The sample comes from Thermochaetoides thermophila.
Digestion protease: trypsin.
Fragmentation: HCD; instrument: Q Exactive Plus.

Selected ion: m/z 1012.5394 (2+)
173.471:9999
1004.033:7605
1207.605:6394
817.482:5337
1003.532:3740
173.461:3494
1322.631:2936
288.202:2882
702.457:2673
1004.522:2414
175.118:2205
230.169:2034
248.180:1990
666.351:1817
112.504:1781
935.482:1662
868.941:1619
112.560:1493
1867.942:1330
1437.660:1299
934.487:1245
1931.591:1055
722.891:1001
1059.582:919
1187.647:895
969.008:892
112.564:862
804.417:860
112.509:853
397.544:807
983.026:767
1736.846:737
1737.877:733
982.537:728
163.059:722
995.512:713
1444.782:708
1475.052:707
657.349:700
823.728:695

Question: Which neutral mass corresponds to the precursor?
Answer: 2023.064 Da, which is the difference m/z − 1.00728 multiplied by 2.

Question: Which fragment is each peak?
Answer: 175.118 [y1+]; 288.202 [y2+]; 1207.605 [y11+]; 1322.631 [y12+]; 1437.660 [y13+]; 702.457 [b2+]; 817.482 [b3+]; 1059.582 [b6+]; 1187.647 [b7+]; 666.351 [b9++]; 1444.782 [b10+]; 722.891 [b10++]; 804.417 [b11++]; 868.941 [b12++]; 657.349 [b9-H2O++]; 1003.532 [p-H2O++]; 1004.033 [p-NH3++]; 230.169 [intact tag]

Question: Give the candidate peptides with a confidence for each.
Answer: (tmt)-K(tmt)DDGANQSGIYELR
ID confidence: 0.99

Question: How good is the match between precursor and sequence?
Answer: -4.8 ppm, based on a calculated m/z of 1012.5443.